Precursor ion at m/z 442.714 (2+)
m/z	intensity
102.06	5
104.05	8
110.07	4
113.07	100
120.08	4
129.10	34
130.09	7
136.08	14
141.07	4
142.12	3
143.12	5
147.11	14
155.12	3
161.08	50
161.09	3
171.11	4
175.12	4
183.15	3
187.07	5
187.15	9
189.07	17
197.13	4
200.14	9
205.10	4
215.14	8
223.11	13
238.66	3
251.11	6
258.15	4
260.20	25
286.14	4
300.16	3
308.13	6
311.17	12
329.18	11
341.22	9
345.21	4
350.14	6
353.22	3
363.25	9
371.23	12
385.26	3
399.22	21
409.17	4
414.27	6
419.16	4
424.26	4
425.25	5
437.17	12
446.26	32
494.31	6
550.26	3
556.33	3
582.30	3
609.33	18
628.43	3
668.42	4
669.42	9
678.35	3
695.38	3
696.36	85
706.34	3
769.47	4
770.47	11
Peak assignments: 147.11 (y1 +K); 260.20 (y2 +L); 446.26 (y4 +GE); 609.33 (y5 +Y); 696.36 (y6 +S); 189.07 (b2 +GM); 129.10 (y1-H2O); 130.09 (y1-NH3); 371.23 (y3-H2O); 678.35 (y6-H2O); 161.08 (a2); 187.07 (internal-GE); 223.11 (internal-SY-CO); 251.11 (internal-SY); 300.16 (internal-GEL); 350.14 (internal-YGE); 437.17 (internal-SYGE); 102.06 (immonium E); 104.05 (immonium M); 136.08 (immonium Y)
Matches:
1) GMSYGELK, probability 99%
Explained intensity: 52%
Protein match: S-layer homology domain-containing protein (SAMN02745219_02941, A0A1M6KQ64)
Protein positions: 410-417
Order not fixed by the main ion series: G1-M2, G5-E6

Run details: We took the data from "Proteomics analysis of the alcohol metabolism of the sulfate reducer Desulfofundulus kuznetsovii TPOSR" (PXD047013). The specimen is from Desulfofundulus sp. TPOSR. The sample: strain: TPOSR (DSM 110707); genome: GCF_011393055.1; material: cells; treatment: lactate (20 mM) as electron donor; time: mid-exponential phase. The proteins were cleaved with trypsin. MS/MS on Orbitrap Exploris 480, fragmentation by HCD.